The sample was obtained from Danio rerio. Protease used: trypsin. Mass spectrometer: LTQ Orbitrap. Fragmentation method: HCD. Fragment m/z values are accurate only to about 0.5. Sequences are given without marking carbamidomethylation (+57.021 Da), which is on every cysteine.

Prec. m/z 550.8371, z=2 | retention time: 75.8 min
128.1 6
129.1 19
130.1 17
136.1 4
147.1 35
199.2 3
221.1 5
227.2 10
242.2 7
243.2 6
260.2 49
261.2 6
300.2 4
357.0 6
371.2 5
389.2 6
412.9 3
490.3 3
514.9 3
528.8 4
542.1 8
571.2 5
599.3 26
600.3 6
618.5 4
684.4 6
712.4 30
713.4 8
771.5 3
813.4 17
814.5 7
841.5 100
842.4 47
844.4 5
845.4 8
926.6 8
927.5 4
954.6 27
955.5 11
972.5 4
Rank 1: KDKEVLQLK
Certainty: 80%
Alternative assignments: anything else, 20%
Assignments: {"b7": 841.5, "y2": 260.2, "b7 iso1": 842.4, "y1": 147.1, "y6-17": 712.4, "b8": 954.6, "y1-18": 129.1, "a7": 813.4, "b2-17": 227.2, "precursor-18(2+)": 542.1, "b6": 713.4, "a8": 926.6, "y2-18": 242.2, "y3-17": 371.2, "y8": 972.5}